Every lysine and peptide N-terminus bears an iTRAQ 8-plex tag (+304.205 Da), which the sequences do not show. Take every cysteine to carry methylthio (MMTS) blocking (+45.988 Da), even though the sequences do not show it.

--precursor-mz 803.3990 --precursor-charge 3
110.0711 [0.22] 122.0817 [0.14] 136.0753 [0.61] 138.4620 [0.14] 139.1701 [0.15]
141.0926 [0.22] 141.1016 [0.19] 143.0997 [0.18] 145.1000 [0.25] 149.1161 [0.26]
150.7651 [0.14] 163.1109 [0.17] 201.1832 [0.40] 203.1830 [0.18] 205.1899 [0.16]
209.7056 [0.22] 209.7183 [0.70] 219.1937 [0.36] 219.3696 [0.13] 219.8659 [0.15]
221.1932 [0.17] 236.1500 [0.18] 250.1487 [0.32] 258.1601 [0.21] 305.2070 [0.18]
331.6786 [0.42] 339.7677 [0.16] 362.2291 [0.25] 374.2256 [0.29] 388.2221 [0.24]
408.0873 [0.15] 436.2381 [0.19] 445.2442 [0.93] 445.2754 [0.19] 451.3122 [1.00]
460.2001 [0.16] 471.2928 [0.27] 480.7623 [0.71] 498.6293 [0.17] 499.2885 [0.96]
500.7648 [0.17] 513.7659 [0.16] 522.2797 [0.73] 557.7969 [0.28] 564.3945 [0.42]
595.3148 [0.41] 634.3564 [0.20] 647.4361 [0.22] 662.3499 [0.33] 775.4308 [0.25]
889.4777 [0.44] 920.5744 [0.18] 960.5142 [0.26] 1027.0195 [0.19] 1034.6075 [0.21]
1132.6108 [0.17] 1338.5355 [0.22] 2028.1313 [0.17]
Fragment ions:
- 451.3122: y1+ +K
- 564.3945: y2+ +I
- 362.2291: b1+ +G
- 499.2885: b2+ +H
- 250.1487: b2++
- 662.3499: b3+ +Y
- 331.6786: b3++
- 775.4308: b4+ +L
- 388.2221: b4++
- 889.4777: b5+ +N
- 445.2442: b5++
- 960.5142: b6+ +A
- 480.7623: b6++
- 1132.6108: b8+ +TA
- 595.3148: b9++ +G
- 647.4361: y3-CH4SO+
- 436.2381: b5-H2O++
- 522.2797: b7-H2O++
- 557.7969: b8-H2O++
- 471.2928: a2+
- 634.3564: a3+
- 408.0873: int. CEE
- 110.0711: immonium H
- 136.0753: immonium Y
Leading candidate: GHYLNATAGTCEEM(+15.99)IK
Match confidence: 0.99
Modifications: oxidation on M14
Backbone bonds with an ion: 10 of 15
Neutral mass: 2407.175 Da

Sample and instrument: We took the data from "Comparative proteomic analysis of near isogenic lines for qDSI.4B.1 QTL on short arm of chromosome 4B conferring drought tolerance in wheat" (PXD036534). Sampled organism(s): Triticum aestivum. Recorded for this sample: strain: near-isogenic line pair qDSI.4B.1-8; material: flag leaf; time: 7 days after anthesis; fraction: 8. Proteins were digested with trypsin. The instrument was Q Exactive HF.